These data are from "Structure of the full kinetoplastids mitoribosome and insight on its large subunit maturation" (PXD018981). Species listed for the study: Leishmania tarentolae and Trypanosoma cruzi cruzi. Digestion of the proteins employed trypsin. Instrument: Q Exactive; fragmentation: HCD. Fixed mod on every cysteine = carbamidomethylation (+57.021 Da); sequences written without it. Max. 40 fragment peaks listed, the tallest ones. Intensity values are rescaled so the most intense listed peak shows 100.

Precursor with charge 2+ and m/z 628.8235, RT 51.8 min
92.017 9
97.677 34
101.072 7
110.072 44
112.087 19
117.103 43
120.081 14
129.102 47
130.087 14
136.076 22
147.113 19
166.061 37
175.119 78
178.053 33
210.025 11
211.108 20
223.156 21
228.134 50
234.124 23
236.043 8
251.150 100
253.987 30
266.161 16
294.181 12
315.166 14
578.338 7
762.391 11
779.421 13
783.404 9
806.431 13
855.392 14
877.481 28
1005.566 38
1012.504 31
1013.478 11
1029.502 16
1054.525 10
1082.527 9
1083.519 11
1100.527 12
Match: VQSYGEYVRR
Probability: 90%
Matched intensity: 28% | Protein match: TRUD domain-containing protein (LtaPh_1112700, A0A640KAZ6) | Organism: Leishmania tarentolae
Fragment ions:
175.119	y(1)
228.134	b(2)
136.076	imm(Y)
211.108	b(2)-NH3
112.087	imm(R-NH3)
1029.502	y(8)
315.166	b(3)
779.421	y(6)
762.391	y(6)-NH3
1054.525	a(9)
1082.527	b(9)
101.072	imm(Q)